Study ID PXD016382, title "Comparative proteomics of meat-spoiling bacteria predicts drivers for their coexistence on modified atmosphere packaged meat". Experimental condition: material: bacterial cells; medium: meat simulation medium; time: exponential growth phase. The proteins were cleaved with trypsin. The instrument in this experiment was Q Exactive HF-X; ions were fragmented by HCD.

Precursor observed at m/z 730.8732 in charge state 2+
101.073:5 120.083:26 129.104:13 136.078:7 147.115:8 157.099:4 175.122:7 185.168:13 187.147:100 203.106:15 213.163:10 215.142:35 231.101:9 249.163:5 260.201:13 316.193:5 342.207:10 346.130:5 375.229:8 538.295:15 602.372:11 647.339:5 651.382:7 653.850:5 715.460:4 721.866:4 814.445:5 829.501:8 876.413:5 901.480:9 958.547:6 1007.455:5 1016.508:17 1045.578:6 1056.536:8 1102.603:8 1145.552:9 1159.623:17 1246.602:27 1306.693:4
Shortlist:
1. TLTEDSYIYDLK | 0.99
Molecular formula: C66H101N13O24
Calculated mass: 1459.7082 Da
Protein match: Protein translocase subunit SecA (secA, A0A2X0R1Y7)
Residues: 243-254
Protein's organism: Brochothrix thermosphacta
Stretches of unproven order: T1-L2
Peak labels: 147.115 is y1; 260.201 is y2; 375.229 is y3; 538.295 is y4; 651.382 is y5; 814.445 is y6; 901.480 is y7; 1016.508 is y8; 1145.552 is y9; 1246.602 is y10; 215.142 is b2; 316.193 is b3; 129.104 is y1-18; 187.147 is a2; 721.866 is precursor-18^2; 203.106 is internal TE-28; 231.101 is internal TE; 346.130 is internal TED; 136.078 is immonium Y